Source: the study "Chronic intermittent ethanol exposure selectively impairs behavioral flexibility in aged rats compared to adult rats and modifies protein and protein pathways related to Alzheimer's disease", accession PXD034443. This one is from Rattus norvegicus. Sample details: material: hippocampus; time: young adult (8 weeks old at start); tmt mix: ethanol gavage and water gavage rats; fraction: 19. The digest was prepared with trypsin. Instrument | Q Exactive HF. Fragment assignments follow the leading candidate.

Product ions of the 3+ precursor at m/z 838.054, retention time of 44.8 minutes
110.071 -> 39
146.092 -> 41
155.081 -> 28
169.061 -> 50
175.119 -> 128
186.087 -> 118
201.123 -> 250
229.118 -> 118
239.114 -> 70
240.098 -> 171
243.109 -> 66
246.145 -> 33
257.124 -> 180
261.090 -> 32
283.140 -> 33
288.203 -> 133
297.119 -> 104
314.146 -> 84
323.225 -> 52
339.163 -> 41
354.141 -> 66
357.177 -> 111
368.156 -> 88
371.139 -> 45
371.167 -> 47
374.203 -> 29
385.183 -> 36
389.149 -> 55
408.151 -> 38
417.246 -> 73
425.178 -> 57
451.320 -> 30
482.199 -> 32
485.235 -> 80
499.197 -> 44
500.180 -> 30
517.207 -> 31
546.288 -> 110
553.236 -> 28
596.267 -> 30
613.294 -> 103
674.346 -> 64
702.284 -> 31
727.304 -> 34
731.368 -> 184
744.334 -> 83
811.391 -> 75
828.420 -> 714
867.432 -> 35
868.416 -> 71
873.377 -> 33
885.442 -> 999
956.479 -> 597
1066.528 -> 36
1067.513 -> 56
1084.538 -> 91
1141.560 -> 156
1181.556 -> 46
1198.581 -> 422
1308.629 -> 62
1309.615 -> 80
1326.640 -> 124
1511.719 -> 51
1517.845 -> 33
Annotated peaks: {"y1 +R": 175.119, "y2 +L": 288.203, "y3 +E": 417.246, "y4 +E": 546.288, "y5 +Q": 674.346, "y6 +G": 731.368, "y7 +P": 828.420, "y8 +G": 885.442, "y9 +A": 956.479, "y10 +Q": 1084.538, "y11 +G": 1141.560, "y12 +G": 1198.581, "y13 +Q": 1326.640, "y15 +GQ": 1511.719, "b2 +DL": 229.118, "b3 +Q": 357.177, "b4 +Q": 485.235, "b5 +Q": 613.294, "b6 +M": 744.334, "b7 +E": 873.377, "y7-NH3": 811.391, "y8-H2O": 867.432, "y8-NH3": 868.416, "y10-H2O": 1066.528, "y10-NH3": 1067.513, "y12-NH3": 1181.556, "y13-H2O": 1308.629, "y13-NH3": 1309.615, "b3-H2O": 339.163, "b5-NH3": 596.267, "b6-NH3": 727.304, "a2": 201.123, "int(GP)": 155.081, "int(QG)": 186.087, "int(QGG)": 243.109, "int(QQ)": 257.124, "int(ME)": 261.090, "int(PGQ)": 283.140, "int(QGQ)": 314.146, "int(QME-H2O)": 371.139, "int(GQQG)": 371.167, "int(QQQ)": 385.183, "int(QME)": 389.149, "int(QQME)": 517.207}
Putative IDs:
#1 DLQQQMEQGQQGGQAGPGQEELR [confident, 99%]
Share of listed intensity explained: 85% | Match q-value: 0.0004